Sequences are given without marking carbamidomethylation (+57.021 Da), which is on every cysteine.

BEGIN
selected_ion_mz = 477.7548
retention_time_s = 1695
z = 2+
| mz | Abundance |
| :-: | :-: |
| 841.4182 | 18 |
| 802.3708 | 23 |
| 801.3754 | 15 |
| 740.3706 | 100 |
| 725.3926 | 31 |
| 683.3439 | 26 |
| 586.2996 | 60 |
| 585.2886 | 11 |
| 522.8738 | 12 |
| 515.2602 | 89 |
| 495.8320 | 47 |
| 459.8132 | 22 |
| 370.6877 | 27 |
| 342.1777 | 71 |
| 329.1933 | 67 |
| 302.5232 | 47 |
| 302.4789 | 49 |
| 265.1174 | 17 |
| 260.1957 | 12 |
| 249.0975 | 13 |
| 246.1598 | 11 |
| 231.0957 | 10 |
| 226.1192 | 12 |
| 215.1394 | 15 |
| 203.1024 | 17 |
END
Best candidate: LTGPAGEPGR [almost certain]
PTMs: none
Share of listed intensity explained: 59%
Bonds covered: 6 of 9
Protein match: Collagen alpha-1(II) chain (COL2A1, P02458)
Position in protein: 1027-1036
Taxon: Homo sapiens
Measured neutral mass: 953.495 Da
Order not fixed by the main ion series: G6-E7, P8-R10
Fragment matches:
329.1933 y(3)
515.2602 y(5)
586.2996 y(6)
683.3439 y(7)
342.1777 y(7)++
740.3706 y(8)
370.6877 y(8)++
841.4182 y(9)
215.1394 b(2)
226.1192 internal-GPA

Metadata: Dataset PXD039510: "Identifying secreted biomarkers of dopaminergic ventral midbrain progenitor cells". The sample under study is from Homo sapiens. Conditions of this sample: method: label-free LC-MS/MS, Q Exactive HF-X. The proteins underwent trypsin digestion. How were the ions fragmented? By HCD.